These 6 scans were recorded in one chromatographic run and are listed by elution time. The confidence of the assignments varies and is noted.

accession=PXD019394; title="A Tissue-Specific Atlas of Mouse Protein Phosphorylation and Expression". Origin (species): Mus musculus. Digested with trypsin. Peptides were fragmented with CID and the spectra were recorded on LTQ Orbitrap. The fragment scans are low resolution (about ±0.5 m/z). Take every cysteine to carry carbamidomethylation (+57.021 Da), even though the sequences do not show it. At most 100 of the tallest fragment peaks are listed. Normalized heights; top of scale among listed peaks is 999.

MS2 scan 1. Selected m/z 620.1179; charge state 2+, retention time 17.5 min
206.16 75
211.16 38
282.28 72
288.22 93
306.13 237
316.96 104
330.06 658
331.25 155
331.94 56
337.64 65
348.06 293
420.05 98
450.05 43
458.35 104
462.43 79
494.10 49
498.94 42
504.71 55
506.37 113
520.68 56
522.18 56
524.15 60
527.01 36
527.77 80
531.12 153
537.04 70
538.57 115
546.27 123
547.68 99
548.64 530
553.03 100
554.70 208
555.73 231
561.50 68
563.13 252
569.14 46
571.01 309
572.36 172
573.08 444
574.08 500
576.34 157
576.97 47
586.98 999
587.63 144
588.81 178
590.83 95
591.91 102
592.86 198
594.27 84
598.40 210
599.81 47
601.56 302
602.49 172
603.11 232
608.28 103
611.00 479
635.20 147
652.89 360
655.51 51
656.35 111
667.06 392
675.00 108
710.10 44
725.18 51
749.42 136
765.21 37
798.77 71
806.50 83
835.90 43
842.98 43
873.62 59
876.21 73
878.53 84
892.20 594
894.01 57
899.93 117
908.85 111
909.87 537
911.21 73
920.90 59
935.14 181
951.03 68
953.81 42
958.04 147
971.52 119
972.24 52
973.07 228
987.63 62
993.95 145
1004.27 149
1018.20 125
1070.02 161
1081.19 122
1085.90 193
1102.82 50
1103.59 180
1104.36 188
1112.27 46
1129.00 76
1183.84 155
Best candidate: no confident match

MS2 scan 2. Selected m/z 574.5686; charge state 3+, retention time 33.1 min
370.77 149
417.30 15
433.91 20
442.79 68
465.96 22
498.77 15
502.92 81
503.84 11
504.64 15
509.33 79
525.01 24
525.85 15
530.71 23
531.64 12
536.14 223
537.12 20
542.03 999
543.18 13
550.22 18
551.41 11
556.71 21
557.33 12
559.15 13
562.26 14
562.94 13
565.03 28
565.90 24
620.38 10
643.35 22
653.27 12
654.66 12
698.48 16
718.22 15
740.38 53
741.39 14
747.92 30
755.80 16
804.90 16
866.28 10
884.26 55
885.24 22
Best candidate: no reliable match

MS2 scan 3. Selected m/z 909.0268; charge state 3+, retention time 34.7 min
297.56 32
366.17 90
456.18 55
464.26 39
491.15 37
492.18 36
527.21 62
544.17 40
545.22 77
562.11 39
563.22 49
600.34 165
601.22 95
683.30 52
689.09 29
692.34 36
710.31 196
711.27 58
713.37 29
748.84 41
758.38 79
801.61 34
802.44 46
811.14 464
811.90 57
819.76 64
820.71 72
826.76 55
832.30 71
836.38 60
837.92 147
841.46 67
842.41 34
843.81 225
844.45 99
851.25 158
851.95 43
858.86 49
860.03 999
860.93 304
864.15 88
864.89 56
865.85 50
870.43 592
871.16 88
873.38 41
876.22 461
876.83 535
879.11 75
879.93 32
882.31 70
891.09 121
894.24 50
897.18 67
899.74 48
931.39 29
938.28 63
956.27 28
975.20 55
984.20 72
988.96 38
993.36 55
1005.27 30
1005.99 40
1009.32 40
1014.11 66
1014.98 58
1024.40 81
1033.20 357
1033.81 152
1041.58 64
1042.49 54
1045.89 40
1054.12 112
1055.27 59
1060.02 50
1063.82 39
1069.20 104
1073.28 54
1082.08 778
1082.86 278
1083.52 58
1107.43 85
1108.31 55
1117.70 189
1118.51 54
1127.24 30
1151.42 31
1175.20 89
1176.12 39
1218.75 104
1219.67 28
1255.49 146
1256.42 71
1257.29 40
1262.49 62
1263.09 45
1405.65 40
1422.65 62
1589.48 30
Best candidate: not identified

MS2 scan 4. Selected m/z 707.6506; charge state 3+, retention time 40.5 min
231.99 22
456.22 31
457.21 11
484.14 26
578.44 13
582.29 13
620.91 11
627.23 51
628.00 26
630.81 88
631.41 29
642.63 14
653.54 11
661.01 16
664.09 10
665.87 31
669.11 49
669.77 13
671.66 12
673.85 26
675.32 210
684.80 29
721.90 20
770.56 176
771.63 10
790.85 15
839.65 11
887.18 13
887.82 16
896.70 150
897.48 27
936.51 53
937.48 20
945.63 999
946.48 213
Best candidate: ACPDLQLS[+79.9663]ATSISSGPT[+79.9663]KK
Chance of being right: 0.15
Other possibilities: ACPDLQLS[+79.9663]ATSISS[+79.9663]GPTKK (prob. 0.15); ACPDLQLSATS[+79.9663]ISSGPT[+79.9663]KK (prob. 0.10); ACPDLQLSATS[+79.9663]ISS[+79.9663]GPTKK (prob. 0.10)
Ions assigned (best match):
| m/z | ion |
|---|---|
| 231.99 | b(2) |
| 456.22 | y(3) |
| 457.21 | y(3) iso1 |
| 630.81 | y(17)+++ |
| 675.32 | precursor-H3PO4+++ |
| 896.70 | y(17)-H3PO4++ or y(16)++ |
| 936.51 | y(17)-H2O++ |
| 945.63 | y(17)++ |

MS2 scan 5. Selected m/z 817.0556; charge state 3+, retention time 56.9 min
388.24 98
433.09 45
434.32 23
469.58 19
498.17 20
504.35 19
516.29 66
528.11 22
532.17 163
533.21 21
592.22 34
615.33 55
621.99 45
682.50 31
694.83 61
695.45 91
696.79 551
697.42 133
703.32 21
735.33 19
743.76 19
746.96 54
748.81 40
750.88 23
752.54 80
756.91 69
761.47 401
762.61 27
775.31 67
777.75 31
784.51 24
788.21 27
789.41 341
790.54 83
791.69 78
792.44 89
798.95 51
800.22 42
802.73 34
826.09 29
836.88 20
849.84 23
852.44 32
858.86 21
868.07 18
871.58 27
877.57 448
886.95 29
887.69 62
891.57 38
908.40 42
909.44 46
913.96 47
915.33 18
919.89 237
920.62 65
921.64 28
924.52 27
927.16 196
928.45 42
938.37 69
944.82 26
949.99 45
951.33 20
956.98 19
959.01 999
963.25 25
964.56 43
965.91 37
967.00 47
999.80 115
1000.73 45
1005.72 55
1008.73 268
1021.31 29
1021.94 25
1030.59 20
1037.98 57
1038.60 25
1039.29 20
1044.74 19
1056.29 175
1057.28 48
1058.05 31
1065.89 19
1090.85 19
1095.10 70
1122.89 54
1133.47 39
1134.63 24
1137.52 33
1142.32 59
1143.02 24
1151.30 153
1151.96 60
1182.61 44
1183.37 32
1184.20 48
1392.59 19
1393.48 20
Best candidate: unknown

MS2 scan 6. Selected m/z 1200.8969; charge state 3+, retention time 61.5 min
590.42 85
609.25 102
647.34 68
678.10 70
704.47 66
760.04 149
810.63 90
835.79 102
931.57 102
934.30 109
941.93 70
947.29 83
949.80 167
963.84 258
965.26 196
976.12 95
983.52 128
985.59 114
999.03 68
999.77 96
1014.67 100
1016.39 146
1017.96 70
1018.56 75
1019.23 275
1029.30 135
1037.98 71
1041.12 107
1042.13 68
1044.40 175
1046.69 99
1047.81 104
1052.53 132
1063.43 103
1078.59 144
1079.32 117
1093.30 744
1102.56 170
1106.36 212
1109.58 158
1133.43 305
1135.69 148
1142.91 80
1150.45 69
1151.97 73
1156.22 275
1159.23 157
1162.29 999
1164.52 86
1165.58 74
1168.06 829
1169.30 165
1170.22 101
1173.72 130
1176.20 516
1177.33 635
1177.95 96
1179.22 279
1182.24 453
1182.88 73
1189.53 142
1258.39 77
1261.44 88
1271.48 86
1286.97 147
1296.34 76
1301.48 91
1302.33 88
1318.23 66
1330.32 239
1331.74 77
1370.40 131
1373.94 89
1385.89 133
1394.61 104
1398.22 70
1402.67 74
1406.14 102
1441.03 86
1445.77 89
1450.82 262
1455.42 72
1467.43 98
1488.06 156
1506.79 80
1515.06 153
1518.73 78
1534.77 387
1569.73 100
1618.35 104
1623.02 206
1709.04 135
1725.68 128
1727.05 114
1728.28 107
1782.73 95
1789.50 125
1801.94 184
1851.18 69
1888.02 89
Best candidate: unknown